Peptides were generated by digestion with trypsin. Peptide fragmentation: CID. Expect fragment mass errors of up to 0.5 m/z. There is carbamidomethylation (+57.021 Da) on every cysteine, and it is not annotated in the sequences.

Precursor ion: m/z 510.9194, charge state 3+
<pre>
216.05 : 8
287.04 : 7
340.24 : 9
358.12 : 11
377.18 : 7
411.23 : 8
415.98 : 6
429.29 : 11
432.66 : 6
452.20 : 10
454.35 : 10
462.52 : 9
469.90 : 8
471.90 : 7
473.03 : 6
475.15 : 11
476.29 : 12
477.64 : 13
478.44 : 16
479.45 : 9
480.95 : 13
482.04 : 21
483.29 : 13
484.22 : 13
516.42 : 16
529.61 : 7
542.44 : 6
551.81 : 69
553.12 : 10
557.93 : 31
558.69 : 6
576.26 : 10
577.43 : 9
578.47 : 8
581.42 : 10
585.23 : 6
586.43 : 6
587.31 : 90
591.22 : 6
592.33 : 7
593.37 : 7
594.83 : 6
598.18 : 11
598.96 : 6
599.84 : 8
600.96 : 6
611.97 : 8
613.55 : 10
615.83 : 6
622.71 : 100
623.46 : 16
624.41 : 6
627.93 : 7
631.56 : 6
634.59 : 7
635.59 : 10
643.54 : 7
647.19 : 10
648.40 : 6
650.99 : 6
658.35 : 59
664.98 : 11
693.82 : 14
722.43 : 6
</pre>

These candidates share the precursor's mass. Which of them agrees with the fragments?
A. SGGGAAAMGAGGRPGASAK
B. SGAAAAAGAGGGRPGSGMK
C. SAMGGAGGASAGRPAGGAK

Option: B; peptide: SGAAAAAGAGGGRPGSGMK. The b and y ions that match come to 7 for A, 17 for B and 6 for C.

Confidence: 0.99
Fragment matches: 622.71 y15++, 587.31 y14++, 551.81 y13++, 658.35 y16++, 516.42 y12++, 478.44 b13++, 693.82 y17++, 358.12 b5, 429.29 b6, 452.20 y10++, 576.26 y6, 340.24 b5-H2O, 216.05 b3, 411.23 b6-H2O, 287.04 b4, 722.43 y18++